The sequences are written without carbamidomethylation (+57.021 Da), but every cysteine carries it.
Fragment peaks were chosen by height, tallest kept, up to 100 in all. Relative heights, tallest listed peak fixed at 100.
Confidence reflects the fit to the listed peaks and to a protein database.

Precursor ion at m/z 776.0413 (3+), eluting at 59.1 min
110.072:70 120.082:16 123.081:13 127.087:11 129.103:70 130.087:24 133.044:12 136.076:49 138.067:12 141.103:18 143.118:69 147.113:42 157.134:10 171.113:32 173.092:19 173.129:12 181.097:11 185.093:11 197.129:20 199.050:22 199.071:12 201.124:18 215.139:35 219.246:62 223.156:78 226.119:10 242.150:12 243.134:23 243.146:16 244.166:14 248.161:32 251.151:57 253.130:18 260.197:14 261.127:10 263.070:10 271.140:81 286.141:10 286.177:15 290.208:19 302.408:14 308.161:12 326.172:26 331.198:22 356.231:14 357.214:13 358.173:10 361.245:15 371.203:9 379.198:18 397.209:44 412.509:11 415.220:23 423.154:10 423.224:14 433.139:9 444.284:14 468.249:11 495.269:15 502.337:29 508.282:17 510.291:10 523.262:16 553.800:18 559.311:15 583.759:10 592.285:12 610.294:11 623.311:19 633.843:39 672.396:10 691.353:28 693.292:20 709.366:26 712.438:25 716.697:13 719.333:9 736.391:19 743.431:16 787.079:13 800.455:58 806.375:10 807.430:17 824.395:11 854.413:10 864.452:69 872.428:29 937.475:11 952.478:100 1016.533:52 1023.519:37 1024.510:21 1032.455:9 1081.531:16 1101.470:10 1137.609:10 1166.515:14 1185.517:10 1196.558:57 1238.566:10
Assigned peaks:
y1	147.113
y2	248.161
y3	361.245
y4	508.282
y5	623.311
y6	736.391
y7	807.430
y8	864.452
y9^2	553.800
b2	171.113
b5	523.262
b6	610.294
b7	709.366
b8	872.428
b9	1032.455
y1-H2O	129.103
y1-NH3	130.087
y4-CH4SO	444.284
y5-CH4SO	559.311
y6-CH4SO	672.396
y7-CH4SO	743.431
y8-CH4SO	800.455
y12-NH3^2	719.333
b5-H2O^2	253.130
b6-H2O	592.285
b7-H2O	691.353
b8-H2O	854.413
b10-H2O	1101.470
a2	143.118
a3	244.166
a5	495.269
int. GAL	242.150
int. K[+114.0429]GA	371.203
imm. H	110.072
imm. C(cam)	133.044
imm. Y	136.076
Putative peptide: AVTNHSVYCSTK[+114.0429]GALDM[+15.9949]LTK (0.99)
Modified residues: a diglycine remnant of ubiquitin on K12 and oxidation on M17 | Elemental formula: C97H160N28O34S2 | Theoretical neutral mass: 2325.1093 Da | Intensity explained: 39% | Bond coverage: 15 of 19 | Organism: Homo sapiens | Precursor neutral mass: 2325.102 Da | Order taken from the database: A1-V2, T3-H5, S10-T11

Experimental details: The sample was obtained from Homo sapiens. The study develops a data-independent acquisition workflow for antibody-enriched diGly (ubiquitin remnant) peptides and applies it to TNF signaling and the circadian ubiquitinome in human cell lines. Sample details: strain: U2OS; material: cells; treatment: MG132 (proteasome inhibitor); dose: 10 µM; time: 4 h; medium: DMEM with 10% fetal bovine serum; extract: diGly (K-ε-GG) antibody enrichment; fraction: pool P1. Enzyme: trypsin. The instrument was Q Exactive, and the fragmentation method was HCD.